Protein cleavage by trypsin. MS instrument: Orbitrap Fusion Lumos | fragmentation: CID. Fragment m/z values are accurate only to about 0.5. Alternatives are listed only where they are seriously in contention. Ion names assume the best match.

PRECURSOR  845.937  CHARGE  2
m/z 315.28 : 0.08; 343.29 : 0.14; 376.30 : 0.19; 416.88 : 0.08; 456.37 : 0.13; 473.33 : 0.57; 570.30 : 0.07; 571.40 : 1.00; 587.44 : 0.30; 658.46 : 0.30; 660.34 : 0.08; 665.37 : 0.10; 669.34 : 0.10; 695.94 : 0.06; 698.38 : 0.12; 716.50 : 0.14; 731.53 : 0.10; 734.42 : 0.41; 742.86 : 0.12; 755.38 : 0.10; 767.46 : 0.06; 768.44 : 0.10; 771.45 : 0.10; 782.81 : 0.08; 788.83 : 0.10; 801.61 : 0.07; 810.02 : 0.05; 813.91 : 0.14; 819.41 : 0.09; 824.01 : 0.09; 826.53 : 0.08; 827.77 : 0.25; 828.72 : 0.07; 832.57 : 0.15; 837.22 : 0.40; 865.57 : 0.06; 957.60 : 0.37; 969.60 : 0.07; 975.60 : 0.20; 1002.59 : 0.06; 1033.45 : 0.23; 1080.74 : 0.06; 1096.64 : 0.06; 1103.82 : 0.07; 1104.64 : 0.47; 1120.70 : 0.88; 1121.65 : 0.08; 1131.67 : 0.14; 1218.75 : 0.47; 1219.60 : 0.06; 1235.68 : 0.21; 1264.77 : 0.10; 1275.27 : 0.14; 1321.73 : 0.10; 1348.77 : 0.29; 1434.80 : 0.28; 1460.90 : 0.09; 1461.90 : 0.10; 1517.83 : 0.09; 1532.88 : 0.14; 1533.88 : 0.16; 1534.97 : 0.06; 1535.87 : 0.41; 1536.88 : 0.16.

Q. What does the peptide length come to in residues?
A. The peptide has 13 residues.

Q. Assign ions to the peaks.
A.
mz,ion
1104.64,b8
734.42,y6
1535.87,b12
837.22,precursor-H2O^2+
957.60,b7
587.44,y5
658.46,b4
1348.77,y12
1434.80,b11
1033.45,y9
1536.88,b12 13C
343.29,b1
1321.73,b10
1264.77,b9
1517.83,b12-H2O
315.28,a1
570.30,y5-NH3

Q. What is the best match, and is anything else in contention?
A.
1) [+229.1629]-LTTLPSDFC[+57.0215]GLTH, 0.99

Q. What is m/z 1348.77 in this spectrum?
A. Identity of m/z 1348.77: y12 - the last 12 residues (TTLPSDFCGLTH), charge 1+.

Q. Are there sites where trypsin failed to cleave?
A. No missed cleavages.